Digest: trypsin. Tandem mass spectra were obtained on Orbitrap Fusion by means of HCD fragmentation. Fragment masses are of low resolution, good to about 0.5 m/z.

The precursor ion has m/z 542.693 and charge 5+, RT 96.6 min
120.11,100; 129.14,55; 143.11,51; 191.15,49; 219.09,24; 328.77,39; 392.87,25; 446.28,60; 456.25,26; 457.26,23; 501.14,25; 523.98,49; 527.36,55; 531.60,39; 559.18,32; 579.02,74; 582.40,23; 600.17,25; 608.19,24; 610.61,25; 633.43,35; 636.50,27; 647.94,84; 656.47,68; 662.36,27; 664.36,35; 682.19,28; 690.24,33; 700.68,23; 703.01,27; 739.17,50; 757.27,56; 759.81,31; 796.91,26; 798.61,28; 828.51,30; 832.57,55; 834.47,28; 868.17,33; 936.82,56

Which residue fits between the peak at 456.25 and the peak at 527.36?
Difference 71.11, in line with alanine (A) (residue mass 71.04).

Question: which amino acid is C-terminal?
R, that is, arginine.

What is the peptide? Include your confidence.
ARIDATEAFAADVTHELKNPLASLR (0.99)

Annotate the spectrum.
- imm(F), 120.11
- y16^3, 579.02
- y6, 656.47
- y4, 446.28
- b7, 757.27
- y15^2, 832.57
- b5, 527.36
- b10^2 or b15^3, 523.98
- y6^2, 328.77
- y16^2, 868.17
- y12^2, 690.24
- y5 or b11^2, 559.18
- b8, 828.51
- y14^2, 796.91
- b4, 456.25
- b12-H2O^2 or b12-NH3^2, 608.19